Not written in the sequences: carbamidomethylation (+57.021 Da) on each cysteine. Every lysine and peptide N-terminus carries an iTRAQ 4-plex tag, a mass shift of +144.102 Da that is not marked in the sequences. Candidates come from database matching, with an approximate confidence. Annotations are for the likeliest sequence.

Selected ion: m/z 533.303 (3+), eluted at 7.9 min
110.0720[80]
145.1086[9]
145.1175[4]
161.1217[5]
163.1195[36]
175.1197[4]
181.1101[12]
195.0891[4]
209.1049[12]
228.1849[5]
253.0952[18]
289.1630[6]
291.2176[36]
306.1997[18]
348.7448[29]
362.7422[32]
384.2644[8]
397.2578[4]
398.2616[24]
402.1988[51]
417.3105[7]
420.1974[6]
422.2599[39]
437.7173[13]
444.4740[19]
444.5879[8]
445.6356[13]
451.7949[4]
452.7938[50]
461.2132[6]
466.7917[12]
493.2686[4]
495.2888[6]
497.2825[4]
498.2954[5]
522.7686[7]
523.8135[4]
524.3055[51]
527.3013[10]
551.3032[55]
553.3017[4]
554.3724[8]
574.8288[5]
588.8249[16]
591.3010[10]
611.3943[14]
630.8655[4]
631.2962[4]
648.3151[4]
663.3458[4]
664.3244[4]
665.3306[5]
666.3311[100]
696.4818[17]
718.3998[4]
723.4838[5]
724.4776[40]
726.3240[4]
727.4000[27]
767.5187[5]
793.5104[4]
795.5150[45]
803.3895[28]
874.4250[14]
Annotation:
m/z 291.22: y1 +K
m/z 422.26: y2 +M
m/z 551.30: y3 +E
m/z 666.33: y4 +D
m/z 803.39: y5 +H
m/z 402.20: y5++
m/z 874.43: y6 +A
m/z 437.72: y6++
m/z 522.77: y8++ +GL
m/z 591.30: y9++ +H
m/z 417.31: b1 +K
m/z 554.37: b2 +H
m/z 611.39: b3 +G
m/z 306.20: b3++
m/z 724.48: b4 +L
m/z 362.74: b4++
m/z 795.52: b5 +A
m/z 398.26: b5++
m/z 466.79: b6++ +H
m/z 524.31: b7++ +D
m/z 588.82: b8++ +E
m/z 648.32: y4-H2O
m/z 696.48: a4
m/z 767.52: a5
m/z 527.30: prec-H2O+++
m/z 181.11: AH-CO internal
m/z 195.09: HG internal
m/z 209.10: AH internal
m/z 253.10: HD internal
m/z 110.07: imm(H)
Ranking: {"KHGLAHDEMK": "high, 90%"}
PTMs: only the fixed ones | Chemical formula: C61[13C]9H116N19[15N]3O18S | Intensity explained: 71% | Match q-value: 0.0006 | Neutral mass: 1596.887 Da | Residues the ladder does not order: none

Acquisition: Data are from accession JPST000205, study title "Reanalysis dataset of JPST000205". The sample analysed here came from Homo sapiens. Cleavage enzyme: trypsin. Instrument = LTQ Orbitrap Velos.